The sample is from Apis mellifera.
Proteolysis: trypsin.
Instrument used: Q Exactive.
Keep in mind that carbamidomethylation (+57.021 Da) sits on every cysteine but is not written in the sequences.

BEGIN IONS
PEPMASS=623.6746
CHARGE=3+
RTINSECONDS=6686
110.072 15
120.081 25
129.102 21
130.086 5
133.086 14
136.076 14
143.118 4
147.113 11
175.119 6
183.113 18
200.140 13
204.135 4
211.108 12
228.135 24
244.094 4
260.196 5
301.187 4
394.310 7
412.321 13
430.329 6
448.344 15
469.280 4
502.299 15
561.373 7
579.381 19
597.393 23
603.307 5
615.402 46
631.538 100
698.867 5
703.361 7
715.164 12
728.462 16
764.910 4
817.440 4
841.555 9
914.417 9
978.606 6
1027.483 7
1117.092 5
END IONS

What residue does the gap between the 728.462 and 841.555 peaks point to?
Spacing 113.093 -> leucine or isoleucine (L/I), residue mass 113.084.

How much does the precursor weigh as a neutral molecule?
1868.002 Da, obtained as 3 × (m/z − 1.00728).

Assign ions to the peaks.
147.113 is y1 +K | 260.196 is y2 +L | 502.299 is y4 +NQ | 728.462 is y6 +LI | 841.555 is y7 +L | 978.606 is y8 +H | 764.910 is y12^2+ | 228.135 is b2 +LN | 129.102 is y1-18 | 130.086 is y1-17 | 698.867 is y11-17^2+ | 211.108 is b2-17 | 200.140 is a2 | 469.280 is int. LINQ | 110.072 is imm H | 120.081 is imm F

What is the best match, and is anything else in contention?
#1 LNLDQFCHLLINQLK (0.99)

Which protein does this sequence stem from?
Apolipophorins (LOC408961, A0A7M7SQ18), residues 2645 to 2659.

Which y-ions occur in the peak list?
y1, y2, y4, y6, y7, y8 and y12.

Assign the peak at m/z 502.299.
The peak at m/z 502.299 belongs to y4, i.e. the last 4 residues (NQLK), charge 1+.

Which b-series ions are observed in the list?
b2.